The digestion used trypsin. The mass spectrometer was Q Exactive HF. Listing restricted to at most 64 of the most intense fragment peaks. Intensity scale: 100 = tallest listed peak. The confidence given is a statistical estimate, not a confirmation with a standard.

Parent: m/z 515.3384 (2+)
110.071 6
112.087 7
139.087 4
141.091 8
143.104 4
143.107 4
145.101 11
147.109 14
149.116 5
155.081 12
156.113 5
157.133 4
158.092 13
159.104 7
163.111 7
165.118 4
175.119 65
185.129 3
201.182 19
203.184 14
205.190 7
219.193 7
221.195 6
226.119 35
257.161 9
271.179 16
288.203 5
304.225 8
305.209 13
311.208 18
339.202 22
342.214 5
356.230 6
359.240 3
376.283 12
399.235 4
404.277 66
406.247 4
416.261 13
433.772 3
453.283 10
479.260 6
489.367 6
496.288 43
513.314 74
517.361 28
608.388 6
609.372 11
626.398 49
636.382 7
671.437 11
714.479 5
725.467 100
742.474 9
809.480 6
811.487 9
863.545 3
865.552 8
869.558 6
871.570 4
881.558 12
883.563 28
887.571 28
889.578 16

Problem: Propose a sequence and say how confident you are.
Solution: (+304.21)-VLPGALR, very strong

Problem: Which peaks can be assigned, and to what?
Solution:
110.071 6 ?
112.087 7 imm. R-NH3
139.087 4 ?
141.091 8 ?
143.104 4 ?
143.107 4 ?
145.101 11 ?
147.109 14 ?
149.116 5 ?
155.081 12 int(PG)
156.113 5 ?
157.133 4 int(AL-CO)
158.092 13 y1-NH3
159.104 7 ?
163.111 7 ?
165.118 4 ?
175.119 65 y1
185.129 3 int(AL)
201.182 19 ?
203.184 14 ?
205.190 7 ?
219.193 7 ?
221.195 6 ?
226.119 35 int(PGA)
257.161 9 y5(2+)
271.179 16 y2-NH3
288.203 5 y2
304.225 8 ?
305.209 13 ?
311.208 18 ?
339.202 22 int(LPGA)
342.214 5 y3-NH3
356.230 6 ?
359.240 3 y3
376.283 12 a1
399.235 4 y4-NH3
404.277 66 b1
406.247 4 ?
416.261 13 y4
433.772 3 ?
453.283 10 ?
479.260 6 ?
489.367 6 a2
496.288 43 y5-NH3
513.314 74 y5
517.361 28 b2
608.388 6 ?
609.372 11 y6-NH3
626.398 49 y6
636.382 7 ?
671.437 11 b4
714.479 5 a5
725.467 100 ?
742.474 9 b5
809.480 6 ?
811.487 9 ?
863.545 3 ?
865.552 8 ?
869.558 6 ?
871.570 4 ?
881.558 12 ?
883.563 28 ?
887.571 28 ?
889.578 16 ?

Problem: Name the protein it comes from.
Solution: Ribonuclease inhibitor (A0A8C2S359), residues 292 to 298 (not unique: other genes encoding it, 5).